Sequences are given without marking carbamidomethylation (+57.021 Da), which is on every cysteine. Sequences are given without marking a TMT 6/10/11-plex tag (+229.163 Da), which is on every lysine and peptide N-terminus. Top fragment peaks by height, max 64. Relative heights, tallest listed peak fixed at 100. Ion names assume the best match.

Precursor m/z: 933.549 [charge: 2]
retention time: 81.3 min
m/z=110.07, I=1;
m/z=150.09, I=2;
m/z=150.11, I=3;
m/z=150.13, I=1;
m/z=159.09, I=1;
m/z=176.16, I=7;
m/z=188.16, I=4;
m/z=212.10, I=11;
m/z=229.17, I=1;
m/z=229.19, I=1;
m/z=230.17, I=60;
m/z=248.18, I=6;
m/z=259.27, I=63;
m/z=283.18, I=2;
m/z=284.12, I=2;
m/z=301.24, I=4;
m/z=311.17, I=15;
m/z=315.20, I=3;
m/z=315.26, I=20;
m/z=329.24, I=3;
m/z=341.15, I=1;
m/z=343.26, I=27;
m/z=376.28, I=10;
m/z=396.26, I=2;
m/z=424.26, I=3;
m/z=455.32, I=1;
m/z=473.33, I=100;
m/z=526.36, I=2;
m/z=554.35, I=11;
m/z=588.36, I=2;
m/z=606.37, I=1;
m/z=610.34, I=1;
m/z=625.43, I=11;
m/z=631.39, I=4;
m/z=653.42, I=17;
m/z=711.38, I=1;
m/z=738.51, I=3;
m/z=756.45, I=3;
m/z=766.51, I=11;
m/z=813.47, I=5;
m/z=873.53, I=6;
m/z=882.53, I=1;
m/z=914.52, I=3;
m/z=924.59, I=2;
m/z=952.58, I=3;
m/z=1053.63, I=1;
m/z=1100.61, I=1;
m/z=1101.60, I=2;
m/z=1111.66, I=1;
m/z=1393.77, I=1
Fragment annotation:
  376.28 y1
  473.33 y2
  588.36 y3
  756.45 y5
  813.47 y6
  914.52 y7
  343.26 b1
  554.35 b3
  653.42 b4
  766.51 b5
  952.58 b6
  1053.63 b7
  1393.77 b11
  455.32 y2-H2O
  315.26 a1
  526.36 a3
  625.43 a4
  738.51 a5
  924.59 a6
  212.10 internal-PN
  284.12 internal-PAD
  311.17 internal-PNV
  341.15 internal-GPAD
  424.26 internal-PNVI
  610.34 internal-PNVIW
  711.38 internal-PNVIWT
  159.09 W immonium
  230.17 cleaved tag
Sequence: LPNVIWTGPADPK
Probability correct: 99%
Formula: C82[13C]8H142N18[15N]2O22
Calculated mass: 1865.0817 Da
Matched intensity: 73%
From protein: Putative teichuronic acid biosynthesis glycosyltransferase TuaH (tuaH, O32267)
Protein positions: 271-283
Observed mass: 1865.083 Da
Stretches of unproven order: P2-N3, P9-A10

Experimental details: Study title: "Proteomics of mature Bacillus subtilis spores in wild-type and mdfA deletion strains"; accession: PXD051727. This one is from Bacillus subtilis PY79. Proteins were digested with trypsin. MS used: Orbitrap Fusion.